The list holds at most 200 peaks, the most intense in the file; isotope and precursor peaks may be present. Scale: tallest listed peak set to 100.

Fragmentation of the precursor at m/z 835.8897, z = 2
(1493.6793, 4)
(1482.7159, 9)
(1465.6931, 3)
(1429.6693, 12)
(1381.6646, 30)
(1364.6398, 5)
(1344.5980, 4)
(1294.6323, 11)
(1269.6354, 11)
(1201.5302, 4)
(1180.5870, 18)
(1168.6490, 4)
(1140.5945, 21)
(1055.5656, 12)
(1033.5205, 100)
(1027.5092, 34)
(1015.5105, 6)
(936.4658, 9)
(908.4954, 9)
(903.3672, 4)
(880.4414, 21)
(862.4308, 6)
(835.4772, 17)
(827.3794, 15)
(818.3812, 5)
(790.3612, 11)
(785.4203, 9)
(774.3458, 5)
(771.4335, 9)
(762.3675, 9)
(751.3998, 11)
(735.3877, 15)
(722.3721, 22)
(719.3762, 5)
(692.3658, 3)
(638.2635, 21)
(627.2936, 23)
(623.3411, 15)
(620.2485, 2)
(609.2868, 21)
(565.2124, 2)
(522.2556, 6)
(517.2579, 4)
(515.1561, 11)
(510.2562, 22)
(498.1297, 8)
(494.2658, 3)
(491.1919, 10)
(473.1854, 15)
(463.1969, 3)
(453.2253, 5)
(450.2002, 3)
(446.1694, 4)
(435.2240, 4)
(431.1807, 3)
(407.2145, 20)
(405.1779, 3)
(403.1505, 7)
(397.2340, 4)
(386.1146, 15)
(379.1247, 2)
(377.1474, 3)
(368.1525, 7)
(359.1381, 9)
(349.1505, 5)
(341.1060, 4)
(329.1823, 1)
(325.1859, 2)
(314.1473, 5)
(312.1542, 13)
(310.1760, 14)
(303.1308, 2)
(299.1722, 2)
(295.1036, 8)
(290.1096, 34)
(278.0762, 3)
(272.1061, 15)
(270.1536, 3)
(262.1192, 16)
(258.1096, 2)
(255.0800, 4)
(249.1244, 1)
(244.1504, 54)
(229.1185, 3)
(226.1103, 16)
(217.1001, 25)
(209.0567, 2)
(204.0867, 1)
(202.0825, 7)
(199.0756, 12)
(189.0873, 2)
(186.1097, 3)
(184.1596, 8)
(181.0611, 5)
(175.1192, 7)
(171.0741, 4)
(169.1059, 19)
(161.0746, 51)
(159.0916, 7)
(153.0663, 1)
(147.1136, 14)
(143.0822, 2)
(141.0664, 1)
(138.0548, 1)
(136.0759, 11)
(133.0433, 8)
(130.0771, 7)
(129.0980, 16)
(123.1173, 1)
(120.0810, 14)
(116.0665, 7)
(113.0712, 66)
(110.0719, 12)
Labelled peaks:
* 120.0810 = Imm-F
* 136.0759 = Imm-Y
* 147.1136 = y1
* 161.0746 = a1
* 262.1192 = a2
* 272.1061 = b2-H2O
* 303.1308 = int. TSN
* 312.1542 = int. PVD
* 349.1505 = a3
* 359.1381 = b3-H2O
* 377.1474 = b3
* 431.1807 = int. DLSD
* 450.2002 = int. TSNF
* 463.1969 = a4
* 473.1854 = b4-H2O
* 491.1919 = b4
* 517.2579 = y9++
* 522.2556 = y4
* 609.2868 = y5
* 620.2485 = b5-H2O
* 638.2635 = b5
* 722.3721 = y6
* 827.3794 = prec-NH3++
* 936.4658 = y8
* 1015.5105 = y9-H2O
* 1033.5205 = y9
* 1180.5870 = y10
* 1294.6323 = y11
* 1364.6398 = y12-NH3
* 1381.6646 = y12
* 1465.6931 = y13-NH3
* 1482.7159 = y13
Putative peptide: (cam)-MTSNFPVDLSDYPK (confidence 75%); else M(cam)TSNFPVDLSDYPK (confidence 10%)
Source protein: Apolipoprotein B-100 (APOB, P04114) | Residues: 1189-1202 | Measured neutral mass: 1669.765 Da

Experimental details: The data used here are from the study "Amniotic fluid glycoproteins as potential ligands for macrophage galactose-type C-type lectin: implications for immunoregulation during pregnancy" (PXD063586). The sample was taken from Homo sapiens. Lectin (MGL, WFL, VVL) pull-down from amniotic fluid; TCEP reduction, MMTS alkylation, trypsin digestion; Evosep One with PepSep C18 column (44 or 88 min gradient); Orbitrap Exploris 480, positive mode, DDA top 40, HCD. Experimental condition: material: amniotic fluid. Proteins were cut into peptides with trypsin. Instrument of acquisition: Orbitrap Exploris 480.